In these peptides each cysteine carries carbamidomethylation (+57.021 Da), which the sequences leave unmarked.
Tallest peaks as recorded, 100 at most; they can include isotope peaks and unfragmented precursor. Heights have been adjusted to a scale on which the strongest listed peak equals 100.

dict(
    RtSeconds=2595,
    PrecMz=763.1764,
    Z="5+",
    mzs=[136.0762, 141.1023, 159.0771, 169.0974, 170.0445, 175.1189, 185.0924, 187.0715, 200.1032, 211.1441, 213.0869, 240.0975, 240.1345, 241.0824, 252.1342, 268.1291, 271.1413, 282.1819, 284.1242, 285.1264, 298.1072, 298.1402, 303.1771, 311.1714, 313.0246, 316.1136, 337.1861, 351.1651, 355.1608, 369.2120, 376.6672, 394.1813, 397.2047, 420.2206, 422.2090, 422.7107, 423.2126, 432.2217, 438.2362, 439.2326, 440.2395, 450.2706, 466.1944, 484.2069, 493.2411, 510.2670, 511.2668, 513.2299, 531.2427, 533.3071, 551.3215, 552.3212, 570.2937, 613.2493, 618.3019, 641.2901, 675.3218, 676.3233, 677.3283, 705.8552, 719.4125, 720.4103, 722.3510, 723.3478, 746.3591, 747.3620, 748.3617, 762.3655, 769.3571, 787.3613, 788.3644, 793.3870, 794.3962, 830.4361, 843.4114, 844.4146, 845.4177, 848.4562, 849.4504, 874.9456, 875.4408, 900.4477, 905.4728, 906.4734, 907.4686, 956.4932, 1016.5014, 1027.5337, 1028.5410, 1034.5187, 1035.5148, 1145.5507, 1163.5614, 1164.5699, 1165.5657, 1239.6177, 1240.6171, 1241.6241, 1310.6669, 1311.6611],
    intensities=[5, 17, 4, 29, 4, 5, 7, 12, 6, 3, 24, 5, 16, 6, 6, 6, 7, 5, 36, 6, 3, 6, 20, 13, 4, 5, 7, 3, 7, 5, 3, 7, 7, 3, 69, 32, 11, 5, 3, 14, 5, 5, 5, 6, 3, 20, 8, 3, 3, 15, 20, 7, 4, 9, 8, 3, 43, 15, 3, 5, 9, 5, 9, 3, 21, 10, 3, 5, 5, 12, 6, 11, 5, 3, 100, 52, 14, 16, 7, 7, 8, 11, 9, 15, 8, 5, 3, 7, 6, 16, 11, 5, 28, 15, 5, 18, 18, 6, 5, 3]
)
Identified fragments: [(175.1189, "y1"), (303.1771, "y2"), (432.2217, "y3"), (618.3019, "y4"), (675.3218, "y5"), (746.3591, "y6"), (843.4114, "y7"), (422.2090, "y7++"), (956.4932, "y8"), (1027.5337, "y9"), (1239.6177, "y11"), (1310.6669, "y12"), (874.9456, "y17++"), (211.1441, "b2"), (282.1819, "b3"), (450.2706, "b5"), (551.3215, "b6"), (719.4125, "b8"), (848.4562, "b9"), (905.4728, "b10"), (1034.5187, "b11"), (1163.5614, "b12"), (533.3071, "b6-H2O"), (830.4361, "b9-H2O"), (1016.5014, "b11-H2O"), (1145.5507, "b12-H2O"), (141.1023, "int(PA-CO)"), (159.0771, "int(GT)"), (169.0974, "int(PA)"), (185.0924, "int(PS)"), (187.0715, "int(EG)"), (200.1032, "int(AQ)"), (213.0869, "int(PD)"), (240.1345, "int(APA)"), (271.1413, "int(AAQ)"), (284.1242, "int(APD)"), (298.1402, "int(PAE)"), (311.1714, "int(PAAA)"), (316.1136, "int(EGE)"), (337.1861, "int(PAPA)"), (355.1608, "int(PAEG)"), (438.2362, "int(PAPAT)"), (439.2326, "int(PAAAQ)"), (484.2069, "int(PAEGE)"), (510.2670, "int(PAAAQA)"), (531.2427, "int(PSTSGT)"), (613.2493, "int(PAEGEE)"), (285.1264, "int(APD) isotope"), (422.7107, "y7++ isotope"), (423.2126, "y7++ 2nd isotope"), (440.2395, "int(PAAAQ) isotope"), (511.2668, "int(PAAAQA) isotope"), (552.3212, "b6 isotope"), (676.3233, "y5 isotope"), (677.3283, "y5 2nd isotope"), (720.4103, "b8 isotope"), (747.3620, "y6 isotope"), (748.3617, "y6 2nd isotope"), (844.4146, "y7 isotope"), (845.4177, "y7 2nd isotope"), (875.4408, "y17++ isotope"), (906.4734, "b10 isotope"), (907.4686, "b10 2nd isotope"), (1028.5410, "y9 isotope"), (1035.5148, "b11 isotope"), (1164.5699, "b12 isotope"), (1165.5657, "b12 2nd isotope"), (1240.6171, "y11 isotope"), (1241.6241, "y11 2nd isotope"), (1311.6611, "y12 isotope")]
Putative peptide: LPAPATPAEGEEPSTSGTQQLPAAAQAPDALPAGWEQR with an M+1 precursor
Conf.: likely
Precursor neutral mass: 3810.846 Da (M+1 peak)

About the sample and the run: Taxon: Homo sapiens. Note that fragmentation was by HCD.